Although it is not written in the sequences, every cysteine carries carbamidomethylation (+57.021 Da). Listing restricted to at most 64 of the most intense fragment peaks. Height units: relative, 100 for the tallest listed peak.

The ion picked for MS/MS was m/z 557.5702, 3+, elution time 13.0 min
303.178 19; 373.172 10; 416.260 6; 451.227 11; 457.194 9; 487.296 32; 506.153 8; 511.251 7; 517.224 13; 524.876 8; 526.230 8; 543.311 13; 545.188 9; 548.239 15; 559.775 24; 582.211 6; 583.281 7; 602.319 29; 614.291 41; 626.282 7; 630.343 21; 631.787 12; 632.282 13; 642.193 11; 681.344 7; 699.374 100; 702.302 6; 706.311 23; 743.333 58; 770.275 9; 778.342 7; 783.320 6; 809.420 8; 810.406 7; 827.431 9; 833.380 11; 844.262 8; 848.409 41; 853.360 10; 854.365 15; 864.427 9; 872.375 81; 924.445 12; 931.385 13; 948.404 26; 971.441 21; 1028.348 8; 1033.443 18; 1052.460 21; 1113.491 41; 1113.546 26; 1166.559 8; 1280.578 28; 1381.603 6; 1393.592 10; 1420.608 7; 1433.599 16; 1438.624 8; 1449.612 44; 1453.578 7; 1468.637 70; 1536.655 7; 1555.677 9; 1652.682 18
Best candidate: no confident match

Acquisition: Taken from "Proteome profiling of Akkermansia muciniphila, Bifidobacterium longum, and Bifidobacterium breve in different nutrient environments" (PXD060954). Organism: Akkermansia muciniphila ATCC BAA-835. Experimental condition: strain: ATCC BAA-835; treatment: monoculture; medium: BHI base medium; material: cell pellet; time: 24 h. Digestion was done with trypsin. Recorded on timsTOF Pro.